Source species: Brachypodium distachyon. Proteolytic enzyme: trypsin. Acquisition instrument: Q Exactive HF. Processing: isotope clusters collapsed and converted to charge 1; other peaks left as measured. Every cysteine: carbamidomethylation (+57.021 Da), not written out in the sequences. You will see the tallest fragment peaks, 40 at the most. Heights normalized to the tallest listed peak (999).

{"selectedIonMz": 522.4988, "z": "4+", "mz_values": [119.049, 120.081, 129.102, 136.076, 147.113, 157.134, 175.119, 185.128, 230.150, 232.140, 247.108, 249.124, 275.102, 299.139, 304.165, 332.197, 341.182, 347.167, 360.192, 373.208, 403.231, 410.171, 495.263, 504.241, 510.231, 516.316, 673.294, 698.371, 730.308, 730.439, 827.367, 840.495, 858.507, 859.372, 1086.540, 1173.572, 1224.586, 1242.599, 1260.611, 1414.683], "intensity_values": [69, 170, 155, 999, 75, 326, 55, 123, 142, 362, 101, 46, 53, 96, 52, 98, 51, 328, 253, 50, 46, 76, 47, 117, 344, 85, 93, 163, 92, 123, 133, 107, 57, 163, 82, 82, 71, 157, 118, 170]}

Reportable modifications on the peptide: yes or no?
None to report.

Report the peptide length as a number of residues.
Residue count: 18.

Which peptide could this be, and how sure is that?
VGFVFREHNSSPGYYDGR [99%]

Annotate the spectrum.
175.119 -> y1, 232.140 -> y2, 347.167 -> y3, 510.231 -> y4, 673.294 -> y5, 730.308 -> y6, 827.367 -> y7, 304.165 -> b3, 403.231 -> b4, 1086.540 -> b9, 1173.572 -> b10, 1260.611 -> b11, 1414.683 -> b13, 247.108 -> y4-NH3^2, 1242.599 -> b11-H2O, 129.102 -> a2, 120.081 -> F immonium, 136.076 -> Y immonium

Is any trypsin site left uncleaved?
Missed after R6; count 1.

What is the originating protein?
Ribulose bisphosphate carboxylase small subunit, chloroplastic (LOC100840557, I1IIT7), residues 94 to 111; number of other genes with the same peptide: 1.

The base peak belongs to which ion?
The ion Y immonium accounts for m/z 136.076: the immonium ion of tyrosine.